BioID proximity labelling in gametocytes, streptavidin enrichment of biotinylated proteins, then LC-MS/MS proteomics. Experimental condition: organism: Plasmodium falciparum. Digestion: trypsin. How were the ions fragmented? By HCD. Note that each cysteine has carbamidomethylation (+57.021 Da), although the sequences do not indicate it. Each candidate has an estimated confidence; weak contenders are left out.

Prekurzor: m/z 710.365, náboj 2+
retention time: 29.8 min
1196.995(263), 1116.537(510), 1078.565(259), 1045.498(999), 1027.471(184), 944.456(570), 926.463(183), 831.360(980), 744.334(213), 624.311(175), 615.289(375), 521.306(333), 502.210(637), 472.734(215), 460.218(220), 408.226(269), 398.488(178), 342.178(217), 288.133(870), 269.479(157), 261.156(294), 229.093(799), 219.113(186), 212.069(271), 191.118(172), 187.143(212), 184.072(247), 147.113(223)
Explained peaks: 147.113 (y1), 212.069 (b2-NH3), 229.093 (b2), 261.156 (y2), 342.178 (b3), 408.226 (y3), 521.306 (y4), 1078.565 (y9)
Likeliest peptide: NNINDTNIIFNK
Match confidence: 0.99
Alternative assignments: nothing close
Calculated monoisotopic mass: 1418.7154 Da | Matched intensity: 26% | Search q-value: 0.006 | Neutral mass: 1418.715 Da